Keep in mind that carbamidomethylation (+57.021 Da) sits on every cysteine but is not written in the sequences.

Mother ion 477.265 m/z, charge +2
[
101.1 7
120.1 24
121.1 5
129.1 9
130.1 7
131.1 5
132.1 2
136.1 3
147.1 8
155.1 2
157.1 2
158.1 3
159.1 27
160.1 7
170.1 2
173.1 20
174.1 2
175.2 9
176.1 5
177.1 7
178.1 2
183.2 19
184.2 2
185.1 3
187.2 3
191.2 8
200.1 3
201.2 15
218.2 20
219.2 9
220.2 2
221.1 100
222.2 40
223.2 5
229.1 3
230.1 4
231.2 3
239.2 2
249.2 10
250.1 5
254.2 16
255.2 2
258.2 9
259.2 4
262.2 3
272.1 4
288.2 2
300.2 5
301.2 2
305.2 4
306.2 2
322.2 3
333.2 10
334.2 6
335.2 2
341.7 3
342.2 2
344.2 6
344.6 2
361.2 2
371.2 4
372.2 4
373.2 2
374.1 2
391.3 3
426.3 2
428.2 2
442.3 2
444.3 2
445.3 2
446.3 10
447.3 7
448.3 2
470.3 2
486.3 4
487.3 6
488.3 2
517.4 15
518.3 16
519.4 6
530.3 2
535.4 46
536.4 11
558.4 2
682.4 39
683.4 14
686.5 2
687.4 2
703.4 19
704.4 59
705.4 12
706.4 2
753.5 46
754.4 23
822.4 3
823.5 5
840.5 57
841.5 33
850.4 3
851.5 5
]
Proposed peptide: ISAFGGVFR
ID confidence: 0.99
Elemental formula: C45H68N12O11
Cleavages seen: 6 of 8
Precursor neutral mass: 952.515 Da
Interpreted peaks:
m/z 120.1: immonium F
m/z 158.1: y1-NH3
m/z 173.1: a2
m/z 175.2: y1
m/z 183.2: b2-H2O
m/z 201.2: b2
m/z 254.2: b3-H2O
m/z 272.1: b3
m/z 305.2: y2-NH3
m/z 322.2: y2
m/z 391.3: a4
m/z 517.4: y5-H2O
m/z 518.3: y5-NH3
m/z 519.4: y5-NH3 iso1
m/z 535.4: y5
m/z 536.4: y5 iso1
m/z 682.4: y6
m/z 683.4: y6 iso1
m/z 753.5: y7
m/z 754.4: y7 iso1
m/z 823.5: y8-NH3
m/z 840.5: y8
m/z 841.5: y8 iso1

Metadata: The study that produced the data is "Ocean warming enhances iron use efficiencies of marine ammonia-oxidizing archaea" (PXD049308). Sample source (organism): Nitrosopumilus maritimus SCM1. Enzyme used for proteolysis: trypsin. Mass spectrometer used: Orbitrap Fusion. MS2 resolution: low (0.5 m/z tolerance).